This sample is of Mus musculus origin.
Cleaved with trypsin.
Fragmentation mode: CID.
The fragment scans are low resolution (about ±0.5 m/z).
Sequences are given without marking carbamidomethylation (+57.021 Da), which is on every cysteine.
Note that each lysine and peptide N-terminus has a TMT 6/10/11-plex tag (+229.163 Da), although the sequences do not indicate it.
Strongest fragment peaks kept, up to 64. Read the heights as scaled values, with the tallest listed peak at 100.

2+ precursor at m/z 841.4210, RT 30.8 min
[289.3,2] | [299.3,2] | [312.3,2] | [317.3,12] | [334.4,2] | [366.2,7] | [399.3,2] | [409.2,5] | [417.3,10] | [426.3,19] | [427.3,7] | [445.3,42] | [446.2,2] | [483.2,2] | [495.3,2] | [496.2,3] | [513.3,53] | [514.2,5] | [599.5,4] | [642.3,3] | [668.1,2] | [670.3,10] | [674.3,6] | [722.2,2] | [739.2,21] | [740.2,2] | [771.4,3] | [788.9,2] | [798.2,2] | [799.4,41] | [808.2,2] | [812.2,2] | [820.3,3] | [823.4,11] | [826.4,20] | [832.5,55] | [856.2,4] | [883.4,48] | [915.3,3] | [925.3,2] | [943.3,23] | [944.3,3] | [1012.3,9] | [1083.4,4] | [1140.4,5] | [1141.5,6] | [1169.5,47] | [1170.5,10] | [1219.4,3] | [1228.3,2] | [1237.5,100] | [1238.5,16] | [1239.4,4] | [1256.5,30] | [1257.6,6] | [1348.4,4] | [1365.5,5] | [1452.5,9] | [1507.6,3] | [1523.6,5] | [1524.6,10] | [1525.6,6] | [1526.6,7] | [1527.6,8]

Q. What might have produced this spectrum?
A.
- SQPGAEGSPESPPGR [0.99]

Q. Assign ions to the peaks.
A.
- a_1, 289.3
- b_1, 317.3
- y_4-NH3, 409.2
- a_2, 417.3
- y_4, 426.3
- b_2, 445.3
- b_2 13C, 446.2
- y_5-H2O, 495.3
- y_5-NH3, 496.2
- y_5, 513.3
- b_4, 599.5
- b_5, 670.3
- y_7-NH3, 722.2
- y_7, 739.2
- y_7 13C, 740.2
- a_6, 771.4
- b_6, 799.4
- y_8, 826.4
- parent-H2O++, 832.5
- b_7, 856.2
- y_9, 883.4
- b_8-H2O, 925.3
- b_8, 943.3
- b_8 13C, 944.3
- y_10, 1012.3
- y_11, 1083.4
- y_12, 1140.4
- a_10, 1141.5
- b_10, 1169.5
- b_10 13C, 1170.5
- y_13-H2O, 1219.4
- y_13, 1237.5
- b_11, 1256.5
- b_11 13C, 1257.6
- y_14, 1365.5
- b_14, 1507.6

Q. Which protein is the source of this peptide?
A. Muscarinic acetylcholine receptor M1 (Chrm1, P12657), residues 244 to 258.

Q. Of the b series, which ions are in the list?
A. b1, b2, b4, b5, b6, b7, b8, b10, b11 and b14.

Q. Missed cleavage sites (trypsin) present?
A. Missed sites: 0.